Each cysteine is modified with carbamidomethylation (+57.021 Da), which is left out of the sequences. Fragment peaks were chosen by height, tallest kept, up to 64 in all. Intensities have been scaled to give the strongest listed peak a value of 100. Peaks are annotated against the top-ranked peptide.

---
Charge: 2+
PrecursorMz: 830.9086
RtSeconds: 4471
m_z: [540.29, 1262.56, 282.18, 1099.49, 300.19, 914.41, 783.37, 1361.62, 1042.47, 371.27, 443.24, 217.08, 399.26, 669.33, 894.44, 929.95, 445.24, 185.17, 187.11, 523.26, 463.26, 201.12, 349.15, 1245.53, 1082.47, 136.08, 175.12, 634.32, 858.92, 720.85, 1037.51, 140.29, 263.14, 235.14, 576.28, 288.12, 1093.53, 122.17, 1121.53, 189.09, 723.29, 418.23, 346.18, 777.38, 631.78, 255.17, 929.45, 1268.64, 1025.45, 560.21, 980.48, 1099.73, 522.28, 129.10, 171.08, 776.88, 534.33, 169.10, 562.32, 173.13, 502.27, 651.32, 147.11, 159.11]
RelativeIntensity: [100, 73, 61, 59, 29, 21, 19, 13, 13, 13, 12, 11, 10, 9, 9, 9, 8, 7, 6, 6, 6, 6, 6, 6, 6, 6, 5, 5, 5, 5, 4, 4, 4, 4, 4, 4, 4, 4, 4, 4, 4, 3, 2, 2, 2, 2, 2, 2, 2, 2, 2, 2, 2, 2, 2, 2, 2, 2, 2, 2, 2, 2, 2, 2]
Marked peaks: 540.29 y5, 1262.56 y11, 282.18 b3-H2O, 1099.49 y10, 300.19 b3, 914.41 y8, 783.37 y7, 1361.62 y12, 1042.47 y9, 371.27 a4, 443.24 y4, 399.26 b4, 669.33 y6, 187.11 b2, 523.26 y5-NH3, 463.26 int SLVY, 201.12 int SL, 349.15 int YGQ, 1245.53 y11-NH3, 1082.47 y10-NH3, 136.08 Imm-Y, 175.12 y1, 263.14 int VY, 235.14 int VY-CO, 1093.53 a10, 1121.53 b10, 346.18 y3, 631.78 y11++, 1025.45 y9-NH3, 534.33 a5, 169.10 b2-H2O, 562.32 b5, 173.13 int SL-CO, 651.32 y6-H2O, 159.11 a2
Peptide call: VSLVYGQMNEPPGNR - very strong
Mods: none | Error: -0.7 ppm | From protein: ATP synthase subunit beta (atpD, P0ABB6) | Position in protein: 203-217 | Residues the ladder does not order: V1-S2, G13-N14

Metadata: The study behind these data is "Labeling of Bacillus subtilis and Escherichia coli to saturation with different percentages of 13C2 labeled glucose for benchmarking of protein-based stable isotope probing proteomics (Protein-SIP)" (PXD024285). The study's record names Escherichia coli and Bacillus subtilis subsp. subtilis 6051-HGW. Sample conditions: strain: K12; material: cells; medium: M9 minimal medium with glucose; treatment: glucose-2-13C labeling; dose: 0% 13C2 glucose (natural abundance). Digestion enzyme: trypsin. The fragmentation method was HCD, and the measurements were made on Q Exactive Plus.